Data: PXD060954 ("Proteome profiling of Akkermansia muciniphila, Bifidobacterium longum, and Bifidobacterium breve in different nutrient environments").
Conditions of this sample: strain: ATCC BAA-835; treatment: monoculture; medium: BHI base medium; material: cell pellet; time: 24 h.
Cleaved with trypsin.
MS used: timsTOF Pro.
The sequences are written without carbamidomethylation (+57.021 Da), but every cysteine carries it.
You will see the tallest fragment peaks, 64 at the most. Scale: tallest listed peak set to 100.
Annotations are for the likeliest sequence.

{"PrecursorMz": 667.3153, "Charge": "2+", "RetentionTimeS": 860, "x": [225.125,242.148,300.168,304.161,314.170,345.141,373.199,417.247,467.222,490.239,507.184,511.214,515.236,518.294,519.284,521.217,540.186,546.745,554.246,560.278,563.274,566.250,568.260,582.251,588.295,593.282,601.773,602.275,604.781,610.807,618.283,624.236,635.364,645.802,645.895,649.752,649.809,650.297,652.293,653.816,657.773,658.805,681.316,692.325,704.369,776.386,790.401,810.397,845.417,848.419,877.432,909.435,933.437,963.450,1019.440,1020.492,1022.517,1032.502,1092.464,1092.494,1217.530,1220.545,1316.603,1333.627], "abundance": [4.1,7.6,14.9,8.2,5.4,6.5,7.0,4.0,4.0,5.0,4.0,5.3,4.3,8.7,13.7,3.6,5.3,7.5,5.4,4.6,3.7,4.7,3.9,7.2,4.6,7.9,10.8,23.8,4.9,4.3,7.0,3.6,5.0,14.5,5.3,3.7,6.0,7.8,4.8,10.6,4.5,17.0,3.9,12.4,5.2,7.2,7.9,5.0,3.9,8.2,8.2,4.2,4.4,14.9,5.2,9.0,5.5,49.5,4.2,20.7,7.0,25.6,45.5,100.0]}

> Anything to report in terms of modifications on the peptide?
Nope.

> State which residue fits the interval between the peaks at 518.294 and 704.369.
The spacing comes out at 186.075. That corresponds to tryptophan (W), residue mass 186.079.

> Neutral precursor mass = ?
M = (m/z − 1.00728) × 2 = 1332.616 Da.

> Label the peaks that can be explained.
304.161 (y2); 417.247 (y3); 518.294 (y4); 704.369 (y5); 848.419 (y7); 963.450 (y8); 1092.494 (y9); 546.745 (y9^2+); 1220.545 (y10); 242.148 (b2); 601.773 (y10-H2O^2+); 602.275 (y10-NH3^2+); 225.125 (b2-NH3); 658.805 (prec-NH3^2+); 1333.627 (prec)

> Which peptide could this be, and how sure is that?
LQEDGSWTIER
Estimated probability: 90%

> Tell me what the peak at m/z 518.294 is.
Peak at m/z 518.294, assigned y4: the last 4 residues (TIER), charge 1+.

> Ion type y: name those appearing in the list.
y2, y3, y4, y5, y7, y8, y9 and y10.